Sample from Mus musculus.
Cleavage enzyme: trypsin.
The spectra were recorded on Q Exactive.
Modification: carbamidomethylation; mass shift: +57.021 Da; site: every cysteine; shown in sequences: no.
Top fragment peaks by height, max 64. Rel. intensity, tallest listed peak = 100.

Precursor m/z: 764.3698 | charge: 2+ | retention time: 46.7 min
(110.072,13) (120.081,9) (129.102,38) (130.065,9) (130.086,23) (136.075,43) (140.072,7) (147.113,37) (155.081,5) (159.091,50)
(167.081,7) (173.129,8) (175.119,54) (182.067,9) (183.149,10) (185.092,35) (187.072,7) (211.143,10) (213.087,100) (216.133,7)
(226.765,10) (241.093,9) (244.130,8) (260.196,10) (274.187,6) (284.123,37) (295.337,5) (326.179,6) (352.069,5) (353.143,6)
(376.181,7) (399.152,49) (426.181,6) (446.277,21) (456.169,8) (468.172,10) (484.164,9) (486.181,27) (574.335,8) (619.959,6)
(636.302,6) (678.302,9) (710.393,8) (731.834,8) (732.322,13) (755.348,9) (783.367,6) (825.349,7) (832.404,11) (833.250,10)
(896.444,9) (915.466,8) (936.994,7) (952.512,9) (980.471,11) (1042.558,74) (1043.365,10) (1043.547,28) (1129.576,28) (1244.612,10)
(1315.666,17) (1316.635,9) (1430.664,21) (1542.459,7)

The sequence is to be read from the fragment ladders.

The neutral mass calculated from the precursor m/z 764.3698 and charge 2+ is 1526.725 Da.

From a start of water plus a proton (19.018), the y ions read from the C-terminal end:
y1 147.113: +128.095 = K
y2 260.196: +113.083 = L/I
y3 446.277: +186.081 = W
y4 574.335: +128.058 = Q
y6 832.404: +258.069 = perhaps E + E
y8 1042.558: +210.154 = perhaps L/I + P (order unknown)
y9 1129.576: +87.018 = S
y10 1244.612: +115.036 = D
y11 1315.666: +71.054 = A
Whole peptide (MH+) minus the last y ion: 212.07 = perhaps D + P (order unknown)

b series from the N-terminal end, starting value H+ (1.007):
b2 213.087: +212.080 = perhaps D + P (order unknown)
b3 284.123: +71.036 = A
b4 399.152: +115.029 = D
b5 486.181: +87.029 = S
b? 825.349: +339.168 = residues not identified by this step

b 825.349 plus y 832.404 differs from the neutral mass plus two protons by 129.01 = E
b 825.349 plus y 574.335 differs from the neutral mass plus two protons by 129.06 = E

Putting the steps together: [212.080]ADS[210.154]EEQWLK. This is not a full sequence. L = Leu or Ile.

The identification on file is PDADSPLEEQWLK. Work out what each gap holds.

212.080: PD, 212.080 by calculation
210.154: PL, 210.137 by calculation
Peptide mass: 1526.725 Da (calculated).

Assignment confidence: 0.99
Annotated peaks: 147.113 = y1, 260.196 = y2, 446.277 = y3, 574.335 = y4, 832.404 = y6, 1042.558 = y8, 1129.576 = y9, 1244.612 = y10, 1315.666 = y11, 1430.664 = y12, 213.087 = b2, 284.123 = b3, 399.152 = b4, 486.181 = b5, 825.349 = b8, 129.102 = y1-H2O, 130.086 = y1-NH3, 468.172 = b5-H2O, 678.302 = b7-H2O, 185.092 = a2, 183.149 = int(PL-CO), 187.072 = int(DA), 211.143 = int(PL), 783.367 = int(PLEEQW), 159.091 = imm W